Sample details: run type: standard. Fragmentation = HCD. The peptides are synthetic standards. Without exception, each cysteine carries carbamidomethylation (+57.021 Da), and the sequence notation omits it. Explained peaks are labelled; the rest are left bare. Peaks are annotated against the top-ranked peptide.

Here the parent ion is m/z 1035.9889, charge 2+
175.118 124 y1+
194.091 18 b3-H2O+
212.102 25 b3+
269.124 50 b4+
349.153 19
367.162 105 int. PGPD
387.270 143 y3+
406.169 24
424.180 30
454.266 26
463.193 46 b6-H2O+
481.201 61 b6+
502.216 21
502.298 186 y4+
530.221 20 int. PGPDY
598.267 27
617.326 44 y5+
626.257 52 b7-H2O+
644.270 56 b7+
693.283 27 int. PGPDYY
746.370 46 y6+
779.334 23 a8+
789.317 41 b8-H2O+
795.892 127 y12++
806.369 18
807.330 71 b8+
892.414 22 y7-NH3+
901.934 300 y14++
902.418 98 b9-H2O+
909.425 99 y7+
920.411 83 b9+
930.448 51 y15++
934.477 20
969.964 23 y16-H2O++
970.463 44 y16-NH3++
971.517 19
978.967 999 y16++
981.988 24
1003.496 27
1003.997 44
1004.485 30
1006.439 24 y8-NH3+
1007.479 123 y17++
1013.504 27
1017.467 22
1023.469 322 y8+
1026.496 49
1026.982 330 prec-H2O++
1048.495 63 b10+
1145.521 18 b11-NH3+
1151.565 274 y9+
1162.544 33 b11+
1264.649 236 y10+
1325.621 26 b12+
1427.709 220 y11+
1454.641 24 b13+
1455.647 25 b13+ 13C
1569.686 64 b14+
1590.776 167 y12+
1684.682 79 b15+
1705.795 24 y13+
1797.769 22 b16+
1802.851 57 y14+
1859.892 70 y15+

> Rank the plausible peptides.
1. GGPGPDYYLKNYEDDIVR: secure

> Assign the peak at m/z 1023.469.
That's y8+ at m/z 1023.469, in other words the last 8 residues (NYEDDIVR), charge 1+.

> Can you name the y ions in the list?
y1, y3, y4, y5, y6, y7, y8, y9, y10, y11, y12, y13, y14, y15, y16 and y17.